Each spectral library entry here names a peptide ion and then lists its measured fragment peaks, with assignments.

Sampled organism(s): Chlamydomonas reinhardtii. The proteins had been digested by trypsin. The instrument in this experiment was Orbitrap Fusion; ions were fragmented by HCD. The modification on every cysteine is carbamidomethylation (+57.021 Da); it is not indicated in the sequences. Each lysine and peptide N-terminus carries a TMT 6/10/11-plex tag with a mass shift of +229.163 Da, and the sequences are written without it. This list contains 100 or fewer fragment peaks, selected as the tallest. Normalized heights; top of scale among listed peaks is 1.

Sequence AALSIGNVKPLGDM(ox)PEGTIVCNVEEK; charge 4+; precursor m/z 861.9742
157.096, 0.062
173.464, 0.045
175.120, 0.068
215.102, 0.056
227.103, 0.075
230.171, 0.151 tag ion
272.124, 0.178
275.079, 0.044
284.124, 0.060 internal-PEG
343.162, 0.131 internal-NVE
345.206, 0.060
367.161, 0.134
374.148, 0.056 internal-VCN
376.276, 0.283 y1
385.171, 0.055 internal-PEGT
390.210, 0.055
418.722, 0.145
468.256, 0.173
477.324, 0.307
485.329, 0.053 b3
505.321, 0.236 y2
525.771, 0.052
530.227, 0.046 internal-PLGDM(ox)
561.289, 0.082
572.362, 0.069 b4
592.356, 0.069
609.306, 0.177
616.349, 0.060 y3-H2O
618.304, 0.127
634.362, 0.614 y3
642.927, 0.064
656.425, 0.083
656.922, 1.000 b9++
689.404, 0.605
708.379, 0.344
733.433, 0.183 y4
756.333, 0.040
761.991, 0.173 b11++
765.107, 0.067
779.415, 0.427
790.455, 0.263
830.458, 0.040
831.457, 0.081
836.437, 0.697
847.479, 0.283 y5
848.012, 0.407 b13++
856.519, 0.068
874.468, 0.071
889.530, 0.123
896.385, 0.075
903.532, 0.041
921.035, 0.041
921.535, 0.706 b14++
924.992, 0.098
925.493, 0.134
935.505, 0.120
955.578, 0.064 b8
974.570, 0.047
990.474, 0.076 y6-NH3
998.528, 0.074
1002.592, 0.040
1007.505, 0.416 y6
1034.576, 0.078 b16++
1038.039, 0.052
1038.543, 0.083
1047.051, 0.684
1050.531, 0.279
1063.093, 0.058 b17++
1072.602, 0.072
1081.582, 0.050
1082.085, 0.094
1089.550, 0.057 y7-NH3
1091.603, 0.060
1095.554, 0.061
1096.573, 0.084
1098.557, 0.043
1100.121, 0.057
1104.073, 0.408
1104.583, 0.681
1106.107, 0.115
1106.572, 0.396 y7
1109.566, 0.164
1113.614, 0.155 b18++
1121.571, 0.291
1138.664, 0.041
1153.610, 0.069
1154.109, 0.117
1162.609, 0.041
1170.157, 0.045 b19++
1170.667, 0.099 b19++ isotope
1219.661, 0.100 y8
1220.184, 0.067
1220.648, 0.218
1222.640, 0.058
1225.654, 0.043
1246.637, 0.044
1247.140, 0.082
1303.656, 0.044
1334.679, 0.097
1361.691, 0.041
Certainty: very strong, 99%